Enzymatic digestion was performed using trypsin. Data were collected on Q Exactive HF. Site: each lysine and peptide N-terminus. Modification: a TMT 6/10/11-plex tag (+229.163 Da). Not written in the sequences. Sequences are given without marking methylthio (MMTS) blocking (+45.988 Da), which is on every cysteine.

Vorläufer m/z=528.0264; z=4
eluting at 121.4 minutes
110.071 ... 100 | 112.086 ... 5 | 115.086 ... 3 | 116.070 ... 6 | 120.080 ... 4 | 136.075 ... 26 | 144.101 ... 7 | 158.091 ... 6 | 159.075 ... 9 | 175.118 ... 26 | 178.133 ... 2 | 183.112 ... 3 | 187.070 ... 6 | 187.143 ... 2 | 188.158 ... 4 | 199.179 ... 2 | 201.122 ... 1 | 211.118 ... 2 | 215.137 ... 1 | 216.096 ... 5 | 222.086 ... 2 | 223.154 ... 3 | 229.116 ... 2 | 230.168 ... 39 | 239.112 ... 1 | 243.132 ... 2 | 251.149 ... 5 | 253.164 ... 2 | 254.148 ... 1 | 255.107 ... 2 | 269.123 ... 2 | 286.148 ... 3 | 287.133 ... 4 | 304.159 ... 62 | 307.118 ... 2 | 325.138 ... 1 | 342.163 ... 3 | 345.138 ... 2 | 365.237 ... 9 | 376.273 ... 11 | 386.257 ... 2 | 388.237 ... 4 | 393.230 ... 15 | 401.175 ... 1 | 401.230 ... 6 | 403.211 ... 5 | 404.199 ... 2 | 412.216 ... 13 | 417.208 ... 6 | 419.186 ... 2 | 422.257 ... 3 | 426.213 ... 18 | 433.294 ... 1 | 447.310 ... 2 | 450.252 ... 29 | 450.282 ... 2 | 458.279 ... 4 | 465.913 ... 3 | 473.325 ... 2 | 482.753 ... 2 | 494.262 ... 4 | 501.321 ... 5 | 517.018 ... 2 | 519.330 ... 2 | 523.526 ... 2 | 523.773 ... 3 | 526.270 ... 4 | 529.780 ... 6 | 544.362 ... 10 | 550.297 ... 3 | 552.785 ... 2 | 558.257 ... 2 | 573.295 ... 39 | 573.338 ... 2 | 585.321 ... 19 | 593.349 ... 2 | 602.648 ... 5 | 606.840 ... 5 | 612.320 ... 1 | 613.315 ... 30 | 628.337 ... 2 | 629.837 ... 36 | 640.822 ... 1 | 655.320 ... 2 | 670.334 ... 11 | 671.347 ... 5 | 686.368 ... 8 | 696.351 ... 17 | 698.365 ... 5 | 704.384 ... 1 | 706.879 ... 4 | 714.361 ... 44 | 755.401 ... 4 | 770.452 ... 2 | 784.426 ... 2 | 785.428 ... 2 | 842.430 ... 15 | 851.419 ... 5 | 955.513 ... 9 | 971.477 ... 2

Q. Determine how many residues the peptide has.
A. Number of residues: 16.

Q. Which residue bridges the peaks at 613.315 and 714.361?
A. Between the peaks lies a gap of 101.046, matching threonine (T), for which the residue mass is 101.048.

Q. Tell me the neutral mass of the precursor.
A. 2108.076 Da [(m/z − 1.00728) × 4].

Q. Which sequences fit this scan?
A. YGYTHLSAGELLRDER
Confidence: high
Not ruled out: n/a

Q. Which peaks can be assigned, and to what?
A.
110.071 H immonium
112.086 R-NH3 immonium
136.075 Y immonium
158.091 y1-NH3
159.075 int. SA
175.118 y1
183.112 int. LS-H2O
187.070 int. GE
201.122 int. LS
211.118 int. TH-CO
215.137 int. EL-CO
216.096 int. SAG
223.154 int. HL-CO
230.168 whole tag
239.112 int. TH
243.132 int. EL
251.149 int. HL
286.148 y2-H2O
287.133 y2-NH3
304.159 y2
345.138 int. SAGE
365.237 a1
393.230 b1
401.175 y3-H2O
401.230 y6 2+
417.208 b5-H2O 2+
419.186 y3
422.257 a2
426.213 b5 2+
450.252 b2
465.913 y12 3+
482.753 b6 2+
494.262 y8 2+
523.526 parent-H2O 4+
523.773 parent-NH3 4+
526.270 b7 2+
529.780 y9 2+
552.785 b8-H2O 2+
558.257 y4-NH3
573.295 y10 2+
585.321 a3
602.648 b14 3+
613.315 b3
629.837 y11 2+
671.347 y5-NH3
686.368 a4
696.351 b4-H2O
698.365 y12 2+
714.361 b4
784.426 y6-NH3
851.419 b5

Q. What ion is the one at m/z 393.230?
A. m/z: 393.230 | Ion: b1 | Description: the first residue (Y), charge 1+